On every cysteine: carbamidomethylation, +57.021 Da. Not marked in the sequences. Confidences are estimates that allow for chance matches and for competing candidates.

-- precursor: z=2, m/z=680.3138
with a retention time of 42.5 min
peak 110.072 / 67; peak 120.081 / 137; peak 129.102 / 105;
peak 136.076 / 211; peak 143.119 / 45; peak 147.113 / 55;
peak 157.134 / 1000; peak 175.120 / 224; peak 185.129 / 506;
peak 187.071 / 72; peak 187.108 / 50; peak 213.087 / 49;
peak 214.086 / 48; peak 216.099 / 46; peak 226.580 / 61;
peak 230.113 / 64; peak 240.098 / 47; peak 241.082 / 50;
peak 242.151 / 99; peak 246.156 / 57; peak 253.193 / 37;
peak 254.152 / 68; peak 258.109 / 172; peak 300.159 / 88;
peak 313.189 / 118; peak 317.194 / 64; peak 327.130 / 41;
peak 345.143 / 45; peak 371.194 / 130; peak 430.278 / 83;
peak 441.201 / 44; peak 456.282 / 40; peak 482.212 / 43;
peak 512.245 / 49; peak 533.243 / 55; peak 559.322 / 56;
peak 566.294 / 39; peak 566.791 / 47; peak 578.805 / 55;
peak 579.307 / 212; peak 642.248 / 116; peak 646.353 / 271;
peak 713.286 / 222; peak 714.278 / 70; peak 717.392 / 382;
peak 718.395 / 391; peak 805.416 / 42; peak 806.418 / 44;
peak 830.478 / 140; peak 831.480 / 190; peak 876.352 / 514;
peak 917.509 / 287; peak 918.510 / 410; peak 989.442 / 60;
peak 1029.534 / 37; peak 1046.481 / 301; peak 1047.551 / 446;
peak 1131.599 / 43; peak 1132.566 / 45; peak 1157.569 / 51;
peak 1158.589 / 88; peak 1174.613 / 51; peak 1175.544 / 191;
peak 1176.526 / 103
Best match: ALEGIYACCFR (firm)
Modifications: only the fixed ones | Elemental formula: C59H90N16O17S2 | Precursor mass error: +1.4 ppm | Explained intensity: 36% | Bonds covered: 7 of 10 | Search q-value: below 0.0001 | Order not fixed by the main ion series: A1-L2, E3-G4, C9-F10
Marked peaks:
120.08	Imm-F
136.08	Imm-Y
157.13	a(2)
175.12	y(1)
185.13	b(2)
300.16	LEG internal
371.19	b(4)
482.21	y(3)
642.25	y(4)
713.29	y(5)
876.35	y(6)
989.44	y(7)
Probable co-eluting peptide: ALQESLASELAAR (2+), giving y(2) 246.16, b(3) 313.19, y(3) 317.19, y(4) 430.28, y(5) 559.32, y(6) 646.35, y(7) 717.39, y(8) 830.48, y(9) 917.51, y(11) 1174.61

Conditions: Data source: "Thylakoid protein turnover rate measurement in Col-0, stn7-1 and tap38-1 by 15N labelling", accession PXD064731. Taxonomy: Arabidopsis thaliana. Protease used: trypsin. Tandem mass spectra were obtained on Orbitrap Exploris 240 by means of HCD fragmentation.